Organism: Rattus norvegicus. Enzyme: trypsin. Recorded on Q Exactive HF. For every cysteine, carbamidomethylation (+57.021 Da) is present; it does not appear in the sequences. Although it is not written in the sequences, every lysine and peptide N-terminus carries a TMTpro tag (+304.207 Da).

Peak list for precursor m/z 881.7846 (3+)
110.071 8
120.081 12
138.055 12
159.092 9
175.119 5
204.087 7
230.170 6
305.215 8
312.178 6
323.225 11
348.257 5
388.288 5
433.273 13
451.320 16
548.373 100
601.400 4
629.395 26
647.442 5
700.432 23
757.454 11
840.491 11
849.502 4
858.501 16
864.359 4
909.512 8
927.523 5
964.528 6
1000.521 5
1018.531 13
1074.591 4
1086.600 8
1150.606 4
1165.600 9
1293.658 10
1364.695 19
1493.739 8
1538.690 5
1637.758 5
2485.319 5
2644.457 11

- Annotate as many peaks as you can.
  immonium F (120.081) | immonium W (159.092) | tag ion (305.215) | b2 (433.273) | y1 (451.320) | y2 (548.373) | a4 (601.400) | b4 (629.395) | y3 (647.442) | b5 (700.432) | b6 (757.454) | b7-18 (840.491) | y5 (849.502) | b7 (858.501) | y6 (964.528) | b8-18 (1000.521) | b8 (1018.531) | y7 (1150.606) | b9 (1165.600) | b10 (1293.658) | b11 (1364.695) | b12 (1493.739)

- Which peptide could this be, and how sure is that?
  GAPVAGTCFQAEWDDSVPK (prob. 0.99)